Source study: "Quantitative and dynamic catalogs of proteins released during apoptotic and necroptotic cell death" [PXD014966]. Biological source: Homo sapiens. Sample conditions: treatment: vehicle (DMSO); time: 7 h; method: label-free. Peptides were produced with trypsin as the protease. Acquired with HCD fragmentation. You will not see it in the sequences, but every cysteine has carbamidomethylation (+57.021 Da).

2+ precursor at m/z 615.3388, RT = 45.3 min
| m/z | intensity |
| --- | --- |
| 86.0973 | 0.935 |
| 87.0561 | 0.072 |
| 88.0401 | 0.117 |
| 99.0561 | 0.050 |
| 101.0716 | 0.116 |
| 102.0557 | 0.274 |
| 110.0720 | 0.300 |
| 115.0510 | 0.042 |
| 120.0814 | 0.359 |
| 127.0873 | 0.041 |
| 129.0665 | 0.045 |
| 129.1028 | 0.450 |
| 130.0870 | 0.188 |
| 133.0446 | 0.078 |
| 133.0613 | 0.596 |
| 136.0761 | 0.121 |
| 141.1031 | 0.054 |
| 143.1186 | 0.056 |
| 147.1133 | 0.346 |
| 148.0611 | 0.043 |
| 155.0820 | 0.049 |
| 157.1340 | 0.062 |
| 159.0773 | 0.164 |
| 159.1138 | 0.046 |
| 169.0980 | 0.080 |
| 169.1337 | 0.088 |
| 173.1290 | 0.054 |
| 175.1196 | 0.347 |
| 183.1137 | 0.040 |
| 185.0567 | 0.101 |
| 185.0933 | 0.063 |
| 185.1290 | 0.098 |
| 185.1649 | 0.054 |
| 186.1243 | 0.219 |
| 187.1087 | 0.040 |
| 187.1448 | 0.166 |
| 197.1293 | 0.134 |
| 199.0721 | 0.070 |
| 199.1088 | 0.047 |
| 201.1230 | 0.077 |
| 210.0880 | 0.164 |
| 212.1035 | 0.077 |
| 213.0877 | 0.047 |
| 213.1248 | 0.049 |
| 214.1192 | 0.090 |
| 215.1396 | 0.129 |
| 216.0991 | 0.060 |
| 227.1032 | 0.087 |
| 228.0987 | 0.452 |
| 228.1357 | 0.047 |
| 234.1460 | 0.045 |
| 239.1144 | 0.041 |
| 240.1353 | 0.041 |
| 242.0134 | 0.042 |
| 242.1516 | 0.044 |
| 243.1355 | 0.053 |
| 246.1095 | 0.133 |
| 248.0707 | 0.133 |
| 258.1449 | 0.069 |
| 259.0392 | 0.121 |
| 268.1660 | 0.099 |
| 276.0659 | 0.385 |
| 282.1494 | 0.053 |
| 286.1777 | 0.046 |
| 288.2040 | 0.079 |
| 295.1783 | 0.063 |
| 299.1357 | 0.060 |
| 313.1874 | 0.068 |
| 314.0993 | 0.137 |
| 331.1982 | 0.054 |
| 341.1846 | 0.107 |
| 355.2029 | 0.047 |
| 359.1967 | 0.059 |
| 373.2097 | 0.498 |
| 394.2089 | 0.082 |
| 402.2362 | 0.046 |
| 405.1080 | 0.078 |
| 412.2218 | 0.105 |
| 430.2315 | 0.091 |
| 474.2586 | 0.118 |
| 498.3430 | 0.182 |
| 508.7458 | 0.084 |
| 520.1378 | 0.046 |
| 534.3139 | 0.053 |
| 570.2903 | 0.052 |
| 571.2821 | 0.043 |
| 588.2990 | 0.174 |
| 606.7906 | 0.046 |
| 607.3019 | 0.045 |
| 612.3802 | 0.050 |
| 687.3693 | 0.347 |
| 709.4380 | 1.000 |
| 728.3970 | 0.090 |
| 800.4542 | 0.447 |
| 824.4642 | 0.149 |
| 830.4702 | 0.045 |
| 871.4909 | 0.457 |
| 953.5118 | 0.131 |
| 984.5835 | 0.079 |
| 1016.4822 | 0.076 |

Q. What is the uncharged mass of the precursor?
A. The neutral mass is 1228.663 Da, from (m/z − 1.00728) × 2.

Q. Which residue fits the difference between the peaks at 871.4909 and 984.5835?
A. The gap equals 113.0926 and corresponds to leucine or isoleucine (L/I), which has a residue mass of 113.0841.

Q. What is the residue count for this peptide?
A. 12 residues long.

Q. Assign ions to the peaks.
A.
  86.0973 imm(L/I)
  87.0561 imm(N)
  102.0557 imm(E)
  129.1028 y1-H2O
  130.0870 y1-NH3
  147.1133 y1
  228.0987 b3-H2O
  246.1095 b3
  258.1449 y2-H2O
  268.1660 internal TLA-H2O
  286.1777 internal TLA
  331.1982 a4
  341.1846 b4-H2O
  355.2029 y3-H2O
  359.1967 b4
  373.2097 y3
  402.2362 a5
  412.2218 b5-H2O
  430.2315 b5
  474.2586 y4
  534.3139 y10-H2O 2+
  570.2903 y5-H2O
  588.2990 y5
  687.3693 y6
  800.4542 y7
  871.4909 y8
  984.5835 y9

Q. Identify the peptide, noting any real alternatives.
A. GSTLAIVNTPEK
Match probability: 99%
Likely also present: DCEDPNPLIR (2+), giving y1 175.1196, b2 276.0659, y2 288.2040, b3 405.1080, y4 498.3430, b4 520.1378, y6 709.4380, y7 824.4642, y8 953.5118